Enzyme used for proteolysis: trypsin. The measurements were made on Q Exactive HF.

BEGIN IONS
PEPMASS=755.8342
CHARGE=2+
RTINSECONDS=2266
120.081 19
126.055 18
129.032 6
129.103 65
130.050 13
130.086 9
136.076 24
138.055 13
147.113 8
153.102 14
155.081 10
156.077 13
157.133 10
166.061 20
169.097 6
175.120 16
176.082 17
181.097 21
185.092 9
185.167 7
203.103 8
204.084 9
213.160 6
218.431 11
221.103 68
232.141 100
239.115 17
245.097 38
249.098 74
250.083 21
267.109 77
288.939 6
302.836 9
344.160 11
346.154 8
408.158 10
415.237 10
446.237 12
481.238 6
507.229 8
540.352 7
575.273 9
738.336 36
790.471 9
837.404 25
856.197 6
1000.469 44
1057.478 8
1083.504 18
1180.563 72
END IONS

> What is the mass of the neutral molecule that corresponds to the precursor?
It is 1509.654 Da, since (m/z − 1.00728) × 2 gives that value.

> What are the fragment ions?
y1 175.12
y2 232.14
y4 446.24
y5 575.27
y6 738.34
y7 837.40
y8 1000.47
b2 267.11
y9-CH4SO 1083.50
y10-CH4SO 1180.56
b2-H2O 249.10
b3-H2O 346.15
a2 239.12
int. PM[+15.9949] 245.10
int. PM[+15.9949]Y 408.16
int. PM[+15.9949]YV 507.23
imm(Y) 136.08

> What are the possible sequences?
EHPM[+15.9949]YVYEVDGR (very high, 99%)